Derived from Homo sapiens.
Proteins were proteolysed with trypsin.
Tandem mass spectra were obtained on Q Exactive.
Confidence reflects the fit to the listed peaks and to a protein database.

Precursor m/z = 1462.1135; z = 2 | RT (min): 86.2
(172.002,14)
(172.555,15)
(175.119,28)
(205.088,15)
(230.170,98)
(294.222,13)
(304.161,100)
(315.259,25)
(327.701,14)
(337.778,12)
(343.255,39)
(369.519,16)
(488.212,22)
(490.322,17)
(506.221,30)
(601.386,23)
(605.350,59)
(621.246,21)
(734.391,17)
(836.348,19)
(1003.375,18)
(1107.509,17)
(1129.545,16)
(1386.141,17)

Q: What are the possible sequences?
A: (+229.16)-LFDEEEDS(+79.97)S(+79.97)EK(+229.16)LFDDSDER
Estimated probability: 0.98

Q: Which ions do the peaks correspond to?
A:
- y1, 175.119
- tag ion, 230.170
- y2, 304.161
- a1, 315.259
- b1, 343.255
- y4-H2O, 488.212
- b2, 490.322
- y4, 506.221
- b3, 605.350
- y5, 621.246
- b4, 734.391
- b7, 1107.509

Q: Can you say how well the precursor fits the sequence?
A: The calculated m/z is 1462.1142, so the error is -0.5 ppm.